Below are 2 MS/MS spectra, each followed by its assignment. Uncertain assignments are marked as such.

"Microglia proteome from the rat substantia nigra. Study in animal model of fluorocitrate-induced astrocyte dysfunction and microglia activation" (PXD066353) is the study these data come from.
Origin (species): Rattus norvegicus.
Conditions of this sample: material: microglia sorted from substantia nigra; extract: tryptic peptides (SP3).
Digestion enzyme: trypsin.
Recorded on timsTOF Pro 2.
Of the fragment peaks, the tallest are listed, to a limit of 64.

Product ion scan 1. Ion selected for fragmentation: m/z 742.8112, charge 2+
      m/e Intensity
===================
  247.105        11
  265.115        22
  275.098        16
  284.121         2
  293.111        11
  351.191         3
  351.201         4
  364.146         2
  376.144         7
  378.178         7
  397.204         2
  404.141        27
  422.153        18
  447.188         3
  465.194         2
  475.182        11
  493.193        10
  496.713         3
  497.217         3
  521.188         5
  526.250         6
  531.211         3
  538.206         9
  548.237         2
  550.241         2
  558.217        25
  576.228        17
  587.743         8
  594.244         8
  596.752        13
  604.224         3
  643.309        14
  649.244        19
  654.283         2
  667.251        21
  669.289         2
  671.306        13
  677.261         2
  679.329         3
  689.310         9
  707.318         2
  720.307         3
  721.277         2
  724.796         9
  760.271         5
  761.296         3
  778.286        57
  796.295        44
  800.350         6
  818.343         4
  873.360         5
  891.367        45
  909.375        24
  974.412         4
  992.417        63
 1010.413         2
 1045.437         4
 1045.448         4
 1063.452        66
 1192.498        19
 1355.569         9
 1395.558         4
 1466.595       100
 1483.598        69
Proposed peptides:
#1 EYEATLE[Dehydrated]EC[Carbamidomethyl]C[Carbamidomethyl]AK [medium, 80%]
#2 EYEAT[Dehydrated]LEEC[Carbamidomethyl]C[Carbamidomethyl]AK [very low, 5%]
Same sequence; the site is what is uncertain.
Precursor neutral mass: 1483.608 Da
Assigned peaks (top candidate):
1063.452: y9
992.417: y8
778.286: y6
891.367: y7
404.141: b3-H2O
265.115: a2
667.251: y5
649.244: y5-H2O
1192.498: y10
422.153: b3
576.228: b5-H2O
275.098: b2-H2O
596.752: y10++
475.182: b4-H2O
293.111: b2
493.193: b4
689.310: b6-H2O
1355.569: y11
538.206: y4
594.244: b5
587.743: y10-H2O++
378.178: y3
800.350: b7-H2O
760.271: y6-H2O
521.188: y4-NH3
873.360: y7-H2O
974.412: y8-H2O
818.343: b7
1045.448: y9-H2O
497.217: y8++ isotope
679.329: a6
496.713: y8++
397.204: internal ATLE[Dehydrated]
669.289: y11-H2O++
465.194: a4
707.318: b6

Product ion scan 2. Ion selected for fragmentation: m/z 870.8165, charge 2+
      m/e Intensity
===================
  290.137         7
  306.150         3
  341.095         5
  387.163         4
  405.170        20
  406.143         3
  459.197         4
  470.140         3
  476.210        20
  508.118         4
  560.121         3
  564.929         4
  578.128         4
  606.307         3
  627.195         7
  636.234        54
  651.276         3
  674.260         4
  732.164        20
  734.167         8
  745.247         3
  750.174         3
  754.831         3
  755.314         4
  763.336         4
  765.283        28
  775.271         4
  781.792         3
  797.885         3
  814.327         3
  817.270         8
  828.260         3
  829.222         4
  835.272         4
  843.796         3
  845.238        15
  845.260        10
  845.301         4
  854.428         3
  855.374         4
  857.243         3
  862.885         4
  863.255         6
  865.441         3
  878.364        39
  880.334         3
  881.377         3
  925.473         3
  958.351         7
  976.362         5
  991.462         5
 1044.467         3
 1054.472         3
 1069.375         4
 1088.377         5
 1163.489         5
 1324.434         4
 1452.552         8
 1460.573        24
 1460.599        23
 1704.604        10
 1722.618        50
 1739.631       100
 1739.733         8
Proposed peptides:
#1 EC[Trioxidation]C[Carbamidomethyl]HGDLLEC[Carbamidomethyl]ADDR [fairly high, 90%]
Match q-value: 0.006
Precursor neutral mass: 1739.618 Da
Assigned peaks:
636.234: y5
878.364: y7
765.283: y6
1460.599: y12
405.170: y3
732.164: b6-H2O
476.210: y4
845.260: b7-H2O
958.351: b8-H2O
863.255: b7
976.362: b8
991.462: y8
1163.489: y10
835.272: a7
387.163: y3-H2O
578.128: b4
560.121: b4-H2O
470.140: internal C[Carbamidomethyl]HGD
750.174: b6